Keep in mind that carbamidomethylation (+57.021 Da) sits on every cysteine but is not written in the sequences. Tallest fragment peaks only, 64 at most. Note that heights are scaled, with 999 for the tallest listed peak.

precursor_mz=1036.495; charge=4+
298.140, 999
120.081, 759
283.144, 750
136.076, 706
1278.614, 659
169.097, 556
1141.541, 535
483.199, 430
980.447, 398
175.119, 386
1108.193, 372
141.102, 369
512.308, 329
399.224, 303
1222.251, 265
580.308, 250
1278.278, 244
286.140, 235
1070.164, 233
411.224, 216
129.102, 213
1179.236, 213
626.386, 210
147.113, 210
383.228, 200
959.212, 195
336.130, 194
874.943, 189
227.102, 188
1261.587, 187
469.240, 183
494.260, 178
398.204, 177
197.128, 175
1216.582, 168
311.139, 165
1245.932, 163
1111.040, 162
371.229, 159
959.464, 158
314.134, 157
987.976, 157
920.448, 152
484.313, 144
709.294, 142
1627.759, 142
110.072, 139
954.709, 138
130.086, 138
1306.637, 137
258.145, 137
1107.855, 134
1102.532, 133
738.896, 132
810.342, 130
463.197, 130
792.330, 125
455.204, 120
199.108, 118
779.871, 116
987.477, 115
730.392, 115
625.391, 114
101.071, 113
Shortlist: {"FYPAEITLTWQRDGEDQTQDTELVETRPAGDGTFQK": "90%"}
Formula: C181H272N48O64
Explained intensity: 56%
Peak labels:
  101.07 imm(Q)
  120.08 imm(F)
  129.10 y1-H2O
  130.09 y1-NH3
  136.08 imm(Y)
  147.11 y1
  258.15 y2-NH3
  283.14 a2
  298.14 int PAE
  311.14 b2
  411.22 int PAEI
  469.24 y13^3
  580.31 y5
  874.94 y16^2
  920.45 y9
  987.48 y18-H2O^2
  987.98 y18-NH3^2
  1070.16 y28^3
  1102.53 y20-NH3^2
  1107.86 y29^3
  1108.19 y29^3 isotope
  1111.04 y20^2
  1141.54 y30^3
  1179.24 y31^3
  1222.25 y32^3
  1245.93 y33^3
  1261.59 y23^2
  1278.28 y34^3
  1278.61 y34^3 isotope
  1306.64 y12

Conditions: The biological material was derived from Homo sapiens. Conditions of this sample: material: T lymphocyte nuclei; extract: TiO2 phosphopeptide enrichment; silac mix: resting vs IL-2 stimulated 5 min. Ion dissociation was performed by HCD.